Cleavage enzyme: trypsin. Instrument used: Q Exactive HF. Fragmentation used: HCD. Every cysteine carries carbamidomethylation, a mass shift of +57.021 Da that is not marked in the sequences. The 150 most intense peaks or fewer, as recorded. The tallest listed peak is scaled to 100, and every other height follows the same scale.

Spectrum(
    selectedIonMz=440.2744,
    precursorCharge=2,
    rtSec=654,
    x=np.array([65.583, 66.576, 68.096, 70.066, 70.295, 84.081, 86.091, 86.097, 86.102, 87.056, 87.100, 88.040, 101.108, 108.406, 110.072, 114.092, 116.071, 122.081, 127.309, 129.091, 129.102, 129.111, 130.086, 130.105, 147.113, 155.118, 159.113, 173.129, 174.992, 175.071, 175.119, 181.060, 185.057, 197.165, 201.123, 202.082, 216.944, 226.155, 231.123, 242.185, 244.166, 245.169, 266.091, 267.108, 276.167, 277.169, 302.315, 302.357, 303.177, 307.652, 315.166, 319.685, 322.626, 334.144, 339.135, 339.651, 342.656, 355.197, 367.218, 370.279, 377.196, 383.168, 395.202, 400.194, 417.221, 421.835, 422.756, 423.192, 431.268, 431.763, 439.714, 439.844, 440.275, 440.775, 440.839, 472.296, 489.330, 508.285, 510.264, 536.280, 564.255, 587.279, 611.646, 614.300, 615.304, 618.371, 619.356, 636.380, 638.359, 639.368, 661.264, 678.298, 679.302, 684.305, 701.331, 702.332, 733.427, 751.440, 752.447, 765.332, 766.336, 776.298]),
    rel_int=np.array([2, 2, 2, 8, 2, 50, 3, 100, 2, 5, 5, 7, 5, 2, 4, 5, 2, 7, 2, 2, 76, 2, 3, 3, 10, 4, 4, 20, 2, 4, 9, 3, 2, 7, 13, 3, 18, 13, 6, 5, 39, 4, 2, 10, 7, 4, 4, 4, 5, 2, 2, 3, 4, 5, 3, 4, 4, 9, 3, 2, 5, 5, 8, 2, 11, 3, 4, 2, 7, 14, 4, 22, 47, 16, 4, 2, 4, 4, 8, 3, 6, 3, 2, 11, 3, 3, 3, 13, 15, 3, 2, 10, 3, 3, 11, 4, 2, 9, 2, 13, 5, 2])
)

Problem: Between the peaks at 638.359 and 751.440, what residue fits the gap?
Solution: The distance between the peaks is 113.081, which fits the residue mass of leucine or isoleucine (L/I), 113.084.

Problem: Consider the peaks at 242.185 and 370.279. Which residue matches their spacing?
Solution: Observed difference: 128.094. Matching residue: lysine (K). Residue mass: 128.095.

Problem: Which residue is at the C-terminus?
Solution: K = lysine.

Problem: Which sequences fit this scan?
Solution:
- KIKHEPK (very strong)

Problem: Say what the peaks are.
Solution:
70.066 → imm(P)
84.081 → imm(K-NH3)
86.097 → imm(L/I)
87.100 → imm(L/I) M+1
101.108 → a1
110.072 → imm(H)
129.102 → y1-H2O
130.086 → y1-NH3
130.105 → y1-H2O M+1
147.113 → y1
226.155 → y2-H2O
242.185 → b2
244.166 → y2
245.169 → y2 M+1
319.685 → y5^2
355.197 → y3-H2O
367.218 → b6^2
370.279 → b3
395.202 → int KHE
431.268 → precursor-H2O^2
431.763 → precursor-NH3^2
440.275 → precursor^2
440.775 → precursor^2 M+1
489.330 → b4-H2O
508.285 → int IKHE
510.264 → y4
618.371 → b5-H2O
619.356 → b5-NH3
636.380 → b5
638.359 → y5
639.368 → y5 M+1
733.427 → b6
751.440 → y6
752.447 → y6 M+1
Probable second peptide in the scan: LSNM(+15.99)NQR, 2+, precursor 439.71. Ions: y1 175.119, b2 201.123, y2 303.177, b3 315.166, y3 417.221, y4 564.255, y5 678.298, y6 765.332